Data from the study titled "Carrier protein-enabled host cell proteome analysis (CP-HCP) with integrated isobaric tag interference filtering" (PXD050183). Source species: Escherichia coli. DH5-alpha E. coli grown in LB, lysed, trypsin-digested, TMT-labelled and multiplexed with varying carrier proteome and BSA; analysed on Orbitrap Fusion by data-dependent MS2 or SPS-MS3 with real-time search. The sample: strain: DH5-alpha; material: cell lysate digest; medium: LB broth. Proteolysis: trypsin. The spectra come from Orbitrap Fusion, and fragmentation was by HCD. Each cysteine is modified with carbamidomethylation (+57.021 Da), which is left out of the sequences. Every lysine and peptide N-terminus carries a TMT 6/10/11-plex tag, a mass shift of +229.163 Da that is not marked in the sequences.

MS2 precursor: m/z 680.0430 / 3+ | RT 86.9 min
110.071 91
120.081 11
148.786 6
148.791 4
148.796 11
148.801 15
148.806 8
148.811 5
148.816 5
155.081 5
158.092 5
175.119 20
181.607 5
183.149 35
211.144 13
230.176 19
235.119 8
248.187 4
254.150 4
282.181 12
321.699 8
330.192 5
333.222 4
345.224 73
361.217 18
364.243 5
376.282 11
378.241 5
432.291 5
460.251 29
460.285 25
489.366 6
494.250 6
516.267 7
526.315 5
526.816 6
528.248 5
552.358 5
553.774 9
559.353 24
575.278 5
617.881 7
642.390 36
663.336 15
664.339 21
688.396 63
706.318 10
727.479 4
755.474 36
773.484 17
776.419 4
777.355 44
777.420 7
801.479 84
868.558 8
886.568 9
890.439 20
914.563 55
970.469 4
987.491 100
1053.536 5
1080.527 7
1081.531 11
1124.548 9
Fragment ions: y_1 = 175.119; y_3 = 345.224; y_4 = 460.251; y_5 = 575.278; y_6 = 706.318; y_7 = 777.355; y_8 = 890.439; y_9 = 987.491; y_9²⁺ = 494.250; y_10 = 1124.548; b_3 = 559.353; b_4 = 688.396; b_5 = 801.479; b_6 = 914.563; b_7²⁺ = 526.315; y_1-NH3 = 158.092; y_9-NH3 = 970.469; y_10-H2O²⁺ = 553.774; a_5 = 773.484; a_6 = 886.568; int(PI-CO) = 183.149; int(PI) = 211.144; int(HP) = 235.119; int(PIA) = 282.181; int(PIAMD) = 528.248; immonium H = 110.071; b_7²⁺ isotope = 526.816
Matches: {"MVVT(fo)LIHPIAMDDGLR": "good"}
Formula: C87[13C]4H153N22[15N]O25S2 | Explained intensity: 68% | Backbone bonds with an ion: 12 of 15 | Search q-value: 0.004 | Observed mass: 2037.107 Da | Residues whose order the peaks leave open: M1-V3, G14-L15